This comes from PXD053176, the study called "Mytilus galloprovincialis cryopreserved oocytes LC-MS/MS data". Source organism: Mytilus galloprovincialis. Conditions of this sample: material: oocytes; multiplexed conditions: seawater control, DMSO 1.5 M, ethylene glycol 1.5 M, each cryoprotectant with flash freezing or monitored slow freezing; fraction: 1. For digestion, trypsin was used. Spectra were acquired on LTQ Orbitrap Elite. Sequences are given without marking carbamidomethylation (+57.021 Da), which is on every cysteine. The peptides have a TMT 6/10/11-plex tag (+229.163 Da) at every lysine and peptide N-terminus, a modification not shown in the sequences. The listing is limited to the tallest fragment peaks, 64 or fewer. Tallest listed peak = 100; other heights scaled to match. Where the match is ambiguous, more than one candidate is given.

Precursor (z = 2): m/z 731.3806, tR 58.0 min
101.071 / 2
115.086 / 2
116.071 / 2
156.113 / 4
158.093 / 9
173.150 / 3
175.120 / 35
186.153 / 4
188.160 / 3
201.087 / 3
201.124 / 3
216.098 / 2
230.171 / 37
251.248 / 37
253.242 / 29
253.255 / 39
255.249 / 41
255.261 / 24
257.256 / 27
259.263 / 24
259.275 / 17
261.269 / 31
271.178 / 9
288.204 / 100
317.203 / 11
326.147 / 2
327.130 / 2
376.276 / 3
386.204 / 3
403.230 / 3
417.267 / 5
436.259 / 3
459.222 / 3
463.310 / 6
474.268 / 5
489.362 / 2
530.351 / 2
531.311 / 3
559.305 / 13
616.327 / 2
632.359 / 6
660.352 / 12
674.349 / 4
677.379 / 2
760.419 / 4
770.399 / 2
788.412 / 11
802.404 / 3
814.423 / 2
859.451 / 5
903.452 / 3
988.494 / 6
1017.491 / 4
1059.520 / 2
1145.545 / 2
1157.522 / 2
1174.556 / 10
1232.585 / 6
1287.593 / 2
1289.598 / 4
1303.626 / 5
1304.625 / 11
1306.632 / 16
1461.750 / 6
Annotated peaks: y1 = 175.120, y2 = 288.204, y3 = 403.230, y4 = 474.268, y6 = 674.349, y7 = 802.404, y8 = 903.452, y9 = 1017.491, b1 = 317.203, b3 = 559.305, b4 = 660.352, b5 = 788.412, b6 = 859.451, b7 = 988.494, b8 = 1059.520, b9 = 1174.556, y1-NH3 = 158.093, y2-NH3 = 271.178, y3-NH3 = 386.204, b5-H2O = 770.399, b9-NH3 = 1157.522, a2 = 417.267, a3 = 531.311, a4 = 632.359, a5 = 760.419, prec = 1461.750, immonium Q = 101.071, whole tag = 230.171
Possible peptides:
1. SQNTQAEADLR - confident, 99%
Mods: only the fixed ones
Monoisotopic mass: 1460.7422 Da
Mass error: +3.0 ppm
Protein's organism: Mytilus galloprovincialis
Neutral mass: 1460.747 Da
Stretches of unproven order: none